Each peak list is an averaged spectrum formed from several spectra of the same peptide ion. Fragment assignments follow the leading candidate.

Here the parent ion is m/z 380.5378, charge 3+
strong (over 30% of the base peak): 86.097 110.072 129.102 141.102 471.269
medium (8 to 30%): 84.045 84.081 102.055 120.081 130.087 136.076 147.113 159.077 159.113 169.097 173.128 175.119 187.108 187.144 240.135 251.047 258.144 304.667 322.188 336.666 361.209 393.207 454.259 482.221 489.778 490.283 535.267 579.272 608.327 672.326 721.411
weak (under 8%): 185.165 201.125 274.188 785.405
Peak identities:
86.097: immonium L/I
110.072: immonium H
141.102: a2
159.077: internal-AS
159.113: internal-SV-CO
169.097: b2
175.119: y1
187.108: internal-SV
240.135: internal-ASV-H2O
258.144: internal-ASV
274.188: y2
304.667: y5-CH4SO²⁺
336.666: y5²⁺
361.209: y6-CH4SO²⁺
393.207: y6²⁺
471.269: y4-CH4SO
535.267: y4
608.327: y5-CH4SO
672.326: y5
721.411: y6-CH4SO
785.405: y6
Putative peptide: PASVLHNM[Oxidation]VR
Match confidence: confident
Mods: oxidation on M8 | Theoretical neutral mass: 1138.5917 Da | Explained intensity: 64% | Source protein: Bifunctional polymyxin resistance protein ArnA (arnA, P77398) | Residues: 213-222 | Species: Escherichia coli | Stretches of unproven order: P1-A2, S3-V4, N7-M8

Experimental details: This sample is of Escherichia coli origin. Note that fragmentation was by HCD.